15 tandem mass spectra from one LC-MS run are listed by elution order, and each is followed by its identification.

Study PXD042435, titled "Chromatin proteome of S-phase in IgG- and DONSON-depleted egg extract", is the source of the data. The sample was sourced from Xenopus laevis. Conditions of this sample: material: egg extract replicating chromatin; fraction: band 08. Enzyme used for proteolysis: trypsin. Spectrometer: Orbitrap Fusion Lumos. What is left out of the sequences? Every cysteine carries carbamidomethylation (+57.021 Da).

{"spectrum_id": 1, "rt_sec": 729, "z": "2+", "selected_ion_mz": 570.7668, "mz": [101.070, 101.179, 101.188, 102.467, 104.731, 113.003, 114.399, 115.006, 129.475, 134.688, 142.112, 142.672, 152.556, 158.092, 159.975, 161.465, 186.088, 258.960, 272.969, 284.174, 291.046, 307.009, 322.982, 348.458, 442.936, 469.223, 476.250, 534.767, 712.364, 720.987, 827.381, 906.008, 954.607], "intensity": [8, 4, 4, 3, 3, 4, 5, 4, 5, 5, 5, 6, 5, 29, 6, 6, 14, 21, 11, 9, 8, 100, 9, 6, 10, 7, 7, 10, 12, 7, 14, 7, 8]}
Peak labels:
y2: 284.174
y6: 712.364
y7: 827.381
b2: 186.088
y8-H2O++: 469.223
a2: 158.092
imm(Q): 101.070
Top hit: NAQDADELHK
Reliability: high, 90%

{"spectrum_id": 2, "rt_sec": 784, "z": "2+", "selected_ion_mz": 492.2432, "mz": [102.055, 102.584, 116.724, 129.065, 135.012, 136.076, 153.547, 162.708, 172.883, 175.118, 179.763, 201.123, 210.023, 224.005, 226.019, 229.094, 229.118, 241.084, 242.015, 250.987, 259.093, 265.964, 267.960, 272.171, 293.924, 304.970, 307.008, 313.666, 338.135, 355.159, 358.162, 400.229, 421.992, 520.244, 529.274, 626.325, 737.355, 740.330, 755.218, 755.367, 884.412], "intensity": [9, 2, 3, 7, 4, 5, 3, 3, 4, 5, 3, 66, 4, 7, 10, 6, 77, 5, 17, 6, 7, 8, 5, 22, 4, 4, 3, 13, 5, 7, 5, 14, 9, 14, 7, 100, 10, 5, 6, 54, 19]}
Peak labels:
y1: 175.118
y2: 272.171
y3: 400.229
y4: 529.274
y5: 626.325
y5++: 313.666
y6: 755.367
y7: 884.412
b2: 229.118
b3: 358.162
y6-H2O: 737.355
a2: 201.123
int(EE): 259.093
int(PEQ): 355.159
imm(E): 102.055
Top hit: VEEPEQPR
Reliability: very high, 99%

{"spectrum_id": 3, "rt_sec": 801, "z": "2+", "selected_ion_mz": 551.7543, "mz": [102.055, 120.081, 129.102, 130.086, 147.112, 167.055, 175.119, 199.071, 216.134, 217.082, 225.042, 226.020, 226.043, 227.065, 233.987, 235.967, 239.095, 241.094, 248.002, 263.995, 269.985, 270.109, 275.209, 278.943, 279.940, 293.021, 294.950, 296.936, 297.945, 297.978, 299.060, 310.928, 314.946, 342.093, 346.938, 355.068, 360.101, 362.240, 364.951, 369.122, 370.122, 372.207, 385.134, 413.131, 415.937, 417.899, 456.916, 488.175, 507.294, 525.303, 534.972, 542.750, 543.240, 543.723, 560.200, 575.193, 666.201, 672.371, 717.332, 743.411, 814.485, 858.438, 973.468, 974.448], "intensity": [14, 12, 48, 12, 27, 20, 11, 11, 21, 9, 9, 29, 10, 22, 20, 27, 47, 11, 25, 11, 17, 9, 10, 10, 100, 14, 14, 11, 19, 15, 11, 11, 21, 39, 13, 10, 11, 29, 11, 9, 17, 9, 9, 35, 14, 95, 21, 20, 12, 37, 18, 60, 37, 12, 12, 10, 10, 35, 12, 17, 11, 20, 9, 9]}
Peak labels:
y1: 147.112
y2: 275.209
y3: 362.240
y4: 525.303
y5: 672.371
y6: 743.411
y6++: 372.207
y7: 858.438
y8: 973.468
b3: 360.101
y1-H2O: 129.102
y1-NH3: 130.086
y4-H2O: 507.294
b2-H2O: 227.065
b3-H2O: 342.093
b4-H2O: 413.131
b5-H2O: 560.200
a1: 102.055
a2: 217.082
precursor-H2O++: 542.750
precursor-NH3++: 543.240
imm(F): 120.081
Top hit: EDDAFYSKK
Reliability: very high, 99%

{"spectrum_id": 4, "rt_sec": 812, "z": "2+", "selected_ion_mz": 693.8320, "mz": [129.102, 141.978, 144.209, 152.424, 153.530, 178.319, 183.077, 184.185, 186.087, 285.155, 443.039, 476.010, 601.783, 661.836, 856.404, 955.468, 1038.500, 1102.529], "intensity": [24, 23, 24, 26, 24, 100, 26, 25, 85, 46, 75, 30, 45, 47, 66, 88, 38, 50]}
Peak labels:
y7: 856.404
y8: 955.468
b2: 186.087
b3: 285.155
y1-H2O: 129.102
precursor-CH4SO++: 661.836
Top hit: ANVM(+15.99)VYDDSTKK
Reliability: high, 90%

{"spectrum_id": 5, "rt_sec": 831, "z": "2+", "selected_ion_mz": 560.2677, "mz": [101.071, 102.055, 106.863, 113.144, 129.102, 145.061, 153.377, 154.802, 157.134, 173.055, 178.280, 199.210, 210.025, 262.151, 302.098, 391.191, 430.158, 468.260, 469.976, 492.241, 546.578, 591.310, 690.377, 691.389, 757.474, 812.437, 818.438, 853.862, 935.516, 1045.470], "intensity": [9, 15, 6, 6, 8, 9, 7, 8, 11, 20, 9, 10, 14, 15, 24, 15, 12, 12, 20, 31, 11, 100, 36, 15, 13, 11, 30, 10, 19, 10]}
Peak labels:
y2: 262.151
y3: 391.191
y4: 492.241
y5: 591.310
y6: 690.377
y7: 818.438
b2: 173.055
b3: 302.098
b4: 430.158
a2: 145.061
imm(Q): 101.071
imm(E): 102.055
Top hit: DGEQVVTESR
Reliability: very high, 99%

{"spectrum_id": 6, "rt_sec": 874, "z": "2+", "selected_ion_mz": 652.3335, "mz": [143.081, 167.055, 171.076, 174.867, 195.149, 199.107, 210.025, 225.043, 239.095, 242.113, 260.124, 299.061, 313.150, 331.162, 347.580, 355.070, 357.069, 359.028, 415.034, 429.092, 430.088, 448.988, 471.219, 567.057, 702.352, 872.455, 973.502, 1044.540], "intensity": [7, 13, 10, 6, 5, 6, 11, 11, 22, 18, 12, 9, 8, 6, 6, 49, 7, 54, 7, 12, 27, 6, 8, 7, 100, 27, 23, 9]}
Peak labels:
y6: 702.352
y8: 872.455
y9: 973.502
y10: 1044.540
b3: 260.124
b4: 331.162
b2-H2O: 171.076
b3-H2O: 242.113
b4-H2O: 313.150
b6-H2O: 471.219
int(AA): 143.081
Top hit: STAATGLPSTQNR
Reliability: high, 90%

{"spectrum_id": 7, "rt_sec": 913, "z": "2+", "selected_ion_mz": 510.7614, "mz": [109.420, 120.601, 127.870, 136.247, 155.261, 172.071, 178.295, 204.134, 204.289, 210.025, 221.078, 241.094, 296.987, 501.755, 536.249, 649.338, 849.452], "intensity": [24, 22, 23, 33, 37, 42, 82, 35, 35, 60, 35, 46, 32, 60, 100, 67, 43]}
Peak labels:
y2: 204.134
y5: 536.249
y6: 649.338
y8: 849.452
b2: 172.071
b3-H2O: 241.094
precursor-H2O++: 501.755
Top hit: NGSLICTAGK
Reliability: high, 90%

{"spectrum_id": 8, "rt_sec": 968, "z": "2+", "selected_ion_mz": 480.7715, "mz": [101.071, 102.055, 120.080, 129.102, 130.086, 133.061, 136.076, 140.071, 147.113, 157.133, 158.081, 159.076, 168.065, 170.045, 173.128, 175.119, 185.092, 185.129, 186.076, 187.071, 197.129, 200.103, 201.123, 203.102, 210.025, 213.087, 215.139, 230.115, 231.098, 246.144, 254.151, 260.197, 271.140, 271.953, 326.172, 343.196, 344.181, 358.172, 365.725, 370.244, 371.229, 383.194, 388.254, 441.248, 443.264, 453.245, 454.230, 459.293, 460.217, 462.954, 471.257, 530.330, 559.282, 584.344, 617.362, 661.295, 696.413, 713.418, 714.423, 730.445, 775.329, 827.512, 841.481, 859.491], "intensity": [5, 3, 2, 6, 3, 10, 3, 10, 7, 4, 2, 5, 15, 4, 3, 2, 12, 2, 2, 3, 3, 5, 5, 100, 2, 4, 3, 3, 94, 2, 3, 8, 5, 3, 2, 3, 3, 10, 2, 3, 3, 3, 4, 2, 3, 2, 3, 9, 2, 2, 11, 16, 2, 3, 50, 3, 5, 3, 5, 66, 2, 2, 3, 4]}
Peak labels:
y1: 147.113
y2: 260.197
y3: 388.254
y4: 459.293
y5: 530.330
y6: 617.362
y7: 730.445
y7++: 365.725
y8: 859.491
b2: 231.098
b3: 344.181
y1-H2O: 129.102
y1-NH3: 130.086
y3-H2O: 370.244
y3-NH3: 371.229
y7-NH3: 713.418
y8-H2O: 841.481
b2-H2O: 213.087
b3-H2O: 326.172
a2: 203.102
int(SA): 159.076
int(LS-CO): 173.128
int(AQ): 200.103
int(LS): 201.123
int(SAA): 230.115
int(AAQ): 271.140
int(LSAA): 343.196
int(SAAQ): 358.172
imm(Q): 101.071
imm(E): 102.055
Top hit: TELSAAQIK
Reliability: very high, 99%

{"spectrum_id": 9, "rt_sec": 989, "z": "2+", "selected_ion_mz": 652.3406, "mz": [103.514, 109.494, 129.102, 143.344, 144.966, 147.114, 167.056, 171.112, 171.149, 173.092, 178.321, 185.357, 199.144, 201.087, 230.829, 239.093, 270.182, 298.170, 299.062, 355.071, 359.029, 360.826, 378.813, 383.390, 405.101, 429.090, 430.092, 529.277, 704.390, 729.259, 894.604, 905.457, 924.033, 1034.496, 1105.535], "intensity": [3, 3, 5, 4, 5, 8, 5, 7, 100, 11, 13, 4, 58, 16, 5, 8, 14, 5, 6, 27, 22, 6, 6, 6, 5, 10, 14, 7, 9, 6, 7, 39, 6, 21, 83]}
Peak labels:
y1: 147.114
y6: 704.390
y8: 905.457
y9: 1034.496
y10: 1105.535
b2: 199.144
b3: 270.182
y1-H2O: 129.102
a2: 171.149
int(VA): 171.112
int(AE-CO): 173.092
int(AE): 201.087
Top hit: VVAESNDTEVLK
Reliability: high, 90%

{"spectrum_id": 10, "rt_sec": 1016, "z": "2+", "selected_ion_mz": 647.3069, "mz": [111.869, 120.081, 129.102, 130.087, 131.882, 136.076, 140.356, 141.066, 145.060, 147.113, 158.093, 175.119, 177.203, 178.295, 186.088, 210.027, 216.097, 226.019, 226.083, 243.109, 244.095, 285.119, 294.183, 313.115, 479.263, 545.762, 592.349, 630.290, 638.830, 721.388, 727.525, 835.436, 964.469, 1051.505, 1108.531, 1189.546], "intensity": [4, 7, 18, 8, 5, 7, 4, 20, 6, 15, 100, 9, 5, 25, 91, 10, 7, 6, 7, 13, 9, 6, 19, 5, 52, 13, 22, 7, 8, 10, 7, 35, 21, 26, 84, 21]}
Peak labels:
y1: 147.113
y2: 294.183
y5: 479.263
y6: 592.349
y7: 721.388
y8: 835.436
y9: 964.469
y10: 1051.505
y11: 1108.531
b2: 186.088
b3: 243.109
y1-H2O: 129.102
y1-NH3: 130.087
y11-H2O++: 545.762
b3-NH3: 226.083
b4-NH3: 313.115
a2: 158.093
int(GS): 145.060
int(AGS): 216.097
int(EN): 244.095
imm(F): 120.081
Top hit: NAGSENEIGGAFK
Reliability: very high, 99%

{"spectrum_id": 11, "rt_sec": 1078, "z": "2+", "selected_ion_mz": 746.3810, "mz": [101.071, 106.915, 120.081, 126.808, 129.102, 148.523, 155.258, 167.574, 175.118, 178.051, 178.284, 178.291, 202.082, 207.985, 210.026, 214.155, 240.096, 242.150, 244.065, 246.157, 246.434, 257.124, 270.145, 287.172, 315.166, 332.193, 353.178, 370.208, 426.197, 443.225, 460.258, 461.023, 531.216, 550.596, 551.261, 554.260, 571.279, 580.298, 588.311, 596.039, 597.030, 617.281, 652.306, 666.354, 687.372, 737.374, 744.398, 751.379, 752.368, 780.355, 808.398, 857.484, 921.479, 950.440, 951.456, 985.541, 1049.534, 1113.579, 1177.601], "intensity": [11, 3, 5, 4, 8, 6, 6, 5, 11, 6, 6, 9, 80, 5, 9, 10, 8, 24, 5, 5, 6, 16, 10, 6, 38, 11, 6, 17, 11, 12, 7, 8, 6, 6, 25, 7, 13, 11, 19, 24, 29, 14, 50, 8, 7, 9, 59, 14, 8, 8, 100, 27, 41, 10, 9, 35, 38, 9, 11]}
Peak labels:
y1: 175.118
y2: 246.157
y5: 551.261
y6: 652.306
y7: 751.379
y8: 808.398
y9: 921.479
y10: 1049.534
y11: 1177.601
b2: 202.082
b3: 315.166
b4: 443.225
b5: 571.279
y6-CH4SO: 588.311
y8-CH4SO: 744.398
y9-CH4SO: 857.484
y10-CH4SO: 985.541
y11-H2O++: 580.298
b4-NH3: 426.197
b5-NH3: 554.260
b6-H2O: 666.354
a3: 287.172
precursor-H2O++: 737.374
int(LQ-CO): 214.155
int(LQ): 242.150
int(QQ): 257.124
int(LQQ): 370.208
imm(Q): 101.071
Top hit: SNLQQLGVTGTM(+15.99)AR
Reliability: very high, 99%

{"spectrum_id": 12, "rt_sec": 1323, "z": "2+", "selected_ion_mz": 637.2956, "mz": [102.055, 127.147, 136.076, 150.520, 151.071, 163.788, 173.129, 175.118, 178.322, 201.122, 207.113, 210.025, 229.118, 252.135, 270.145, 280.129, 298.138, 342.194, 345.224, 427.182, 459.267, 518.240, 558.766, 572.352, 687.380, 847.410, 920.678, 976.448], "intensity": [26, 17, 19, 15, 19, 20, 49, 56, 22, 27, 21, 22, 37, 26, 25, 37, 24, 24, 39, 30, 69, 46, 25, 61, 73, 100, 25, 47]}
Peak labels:
y1: 175.118
y3: 345.224
y4: 459.267
y5: 572.352
y6: 687.380
y7: 847.410
y8: 976.448
b3: 298.138
b4: 427.182
b3-H2O: 280.129
a3: 270.145
int(VE-CO): 201.122
int(VE): 229.118
imm(E): 102.055
Top hit: (-17.03)-QSVECDINGLR
Reliability: very high, 99%

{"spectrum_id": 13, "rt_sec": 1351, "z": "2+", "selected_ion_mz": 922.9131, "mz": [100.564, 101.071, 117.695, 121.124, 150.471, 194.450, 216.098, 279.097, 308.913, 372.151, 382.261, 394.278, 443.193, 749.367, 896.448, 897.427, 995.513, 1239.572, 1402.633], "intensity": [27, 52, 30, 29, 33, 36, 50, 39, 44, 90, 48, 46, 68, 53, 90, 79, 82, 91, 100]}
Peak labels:
y6: 749.367
y7: 896.448
y8: 995.513
y10: 1239.572
y11: 1402.633
b3: 372.151
b4: 443.193
a2: 216.098
int(YD): 279.097
imm(Q): 101.071
Top hit: NEQAYDEVFQNANFR
Reliability: high, 90%

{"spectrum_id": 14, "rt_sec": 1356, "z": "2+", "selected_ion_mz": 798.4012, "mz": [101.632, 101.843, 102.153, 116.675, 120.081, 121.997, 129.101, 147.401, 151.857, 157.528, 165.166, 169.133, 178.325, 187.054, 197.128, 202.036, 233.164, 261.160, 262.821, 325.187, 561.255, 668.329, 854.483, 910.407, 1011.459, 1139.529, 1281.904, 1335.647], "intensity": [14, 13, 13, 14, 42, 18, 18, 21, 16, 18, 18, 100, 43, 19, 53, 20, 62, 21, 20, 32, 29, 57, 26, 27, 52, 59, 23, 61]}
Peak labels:
y8: 910.407
y9: 1011.459
y10: 1139.529
y12: 1335.647
y12++: 668.329
b2: 261.160
y1-H2O: 129.101
y10-H2O++: 561.255
a2: 233.164
int(PV-CO): 169.133
int(PV): 197.128
int(PVQ): 325.187
imm(F): 120.081
Top hit: IFPVQTSFAEEAEK
Reliability: high, 90%

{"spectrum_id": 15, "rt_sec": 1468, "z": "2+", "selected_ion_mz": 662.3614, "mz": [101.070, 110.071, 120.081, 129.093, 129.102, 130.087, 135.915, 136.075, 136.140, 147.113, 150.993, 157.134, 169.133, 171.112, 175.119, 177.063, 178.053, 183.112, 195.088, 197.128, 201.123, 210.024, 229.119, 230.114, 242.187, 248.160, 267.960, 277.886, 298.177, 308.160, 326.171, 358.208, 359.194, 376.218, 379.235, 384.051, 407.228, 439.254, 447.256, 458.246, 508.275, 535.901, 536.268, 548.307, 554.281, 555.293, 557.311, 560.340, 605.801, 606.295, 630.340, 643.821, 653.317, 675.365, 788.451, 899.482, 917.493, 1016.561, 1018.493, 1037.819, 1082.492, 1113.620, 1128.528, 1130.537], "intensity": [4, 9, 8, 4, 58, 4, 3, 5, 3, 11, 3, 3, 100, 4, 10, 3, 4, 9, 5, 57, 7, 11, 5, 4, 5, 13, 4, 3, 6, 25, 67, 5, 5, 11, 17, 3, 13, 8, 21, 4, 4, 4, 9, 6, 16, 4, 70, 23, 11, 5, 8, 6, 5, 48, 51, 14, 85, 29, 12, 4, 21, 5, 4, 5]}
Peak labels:
y1: 147.113
y2: 248.160
y3: 376.218
y4: 447.256
y5: 560.340
y6: 675.365
y7: 788.451
y8: 917.493
y9: 1016.561
y10: 1113.620
y10++: 557.311
b3: 308.160
b4: 407.228
b5: 536.268
y1-H2O: 129.102
y1-NH3: 130.087
y3-H2O: 358.208
y3-NH3: 359.194
y8-H2O: 899.482
y10-H2O++: 548.307
a2: 183.112
a4: 379.235
a5: 508.275
int(VP-CO): 169.133
int(VP): 197.128
int(VE-CO): 201.123
int(VE): 229.119
int(QT): 230.114
int(PVE): 326.171
int(PVEL): 439.254
int(PVELD): 554.281
imm(Q): 101.070
Top hit: (-17.03)-QVPVELDLAQTK
Reliability: very high, 99%